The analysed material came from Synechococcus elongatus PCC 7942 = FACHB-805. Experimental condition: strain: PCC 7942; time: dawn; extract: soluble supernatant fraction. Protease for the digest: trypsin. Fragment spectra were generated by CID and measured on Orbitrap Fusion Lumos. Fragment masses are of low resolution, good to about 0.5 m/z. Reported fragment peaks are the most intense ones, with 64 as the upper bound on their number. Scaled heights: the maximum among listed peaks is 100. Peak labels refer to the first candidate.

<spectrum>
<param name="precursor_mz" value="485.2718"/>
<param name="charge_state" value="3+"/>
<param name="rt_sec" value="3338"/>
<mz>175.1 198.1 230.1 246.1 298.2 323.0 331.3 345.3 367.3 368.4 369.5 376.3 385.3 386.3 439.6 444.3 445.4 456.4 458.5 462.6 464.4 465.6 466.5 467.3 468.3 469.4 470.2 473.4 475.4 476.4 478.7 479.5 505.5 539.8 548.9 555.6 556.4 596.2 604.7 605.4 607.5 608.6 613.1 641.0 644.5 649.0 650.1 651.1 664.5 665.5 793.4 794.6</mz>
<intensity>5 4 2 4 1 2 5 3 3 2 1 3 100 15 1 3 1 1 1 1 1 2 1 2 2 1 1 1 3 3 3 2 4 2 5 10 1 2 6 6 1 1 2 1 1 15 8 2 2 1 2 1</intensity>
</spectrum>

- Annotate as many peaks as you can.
  y1 +K[TMT6plex] at 376.3; y2 +E at 505.5; y3++ +R at 331.3; y7++ at 555.6; b1 +[TMT6plex]-D at 345.3; b2 +V at 444.3; b5 +YGE at 793.4; b6++ +R at 475.4; b2 isotope at 445.4; b5 isotope at 794.6

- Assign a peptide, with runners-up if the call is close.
  [TMT6plex]-DVYGEREK[TMT6plex] (high)

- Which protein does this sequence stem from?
  Phycobilisome rod-core linker polypeptide (Synpcc7942_2030, Q31LK9), residues 115 to 122.